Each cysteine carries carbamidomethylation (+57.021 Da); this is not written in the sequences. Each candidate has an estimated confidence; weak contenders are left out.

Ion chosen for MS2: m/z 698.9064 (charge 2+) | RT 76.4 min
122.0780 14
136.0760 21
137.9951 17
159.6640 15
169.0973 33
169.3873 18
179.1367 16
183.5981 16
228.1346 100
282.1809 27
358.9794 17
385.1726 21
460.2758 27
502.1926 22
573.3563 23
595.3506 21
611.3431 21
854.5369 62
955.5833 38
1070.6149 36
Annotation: y4 = 460.28 | y5 = 573.36 | y8 = 854.54 | y9 = 955.58 | y10 = 1070.61 | b3 = 228.13 | int PA = 169.10 | int PAL = 282.18 | int DTPA = 385.17
Interpretation: GGLVDTPALIEALK (fairly confident)
Modified residues: none
Error: +0.7 ppm
Matched intensity: 65%
Backbone bonds with an ion: 6 of 13
Observed mass: 1395.798 Da
Order not fixed by the main ion series: G1-L3, P7-L9, E11-K14

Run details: The digest was prepared with trypsin. MS/MS on Q Exactive, fragmentation by HCD.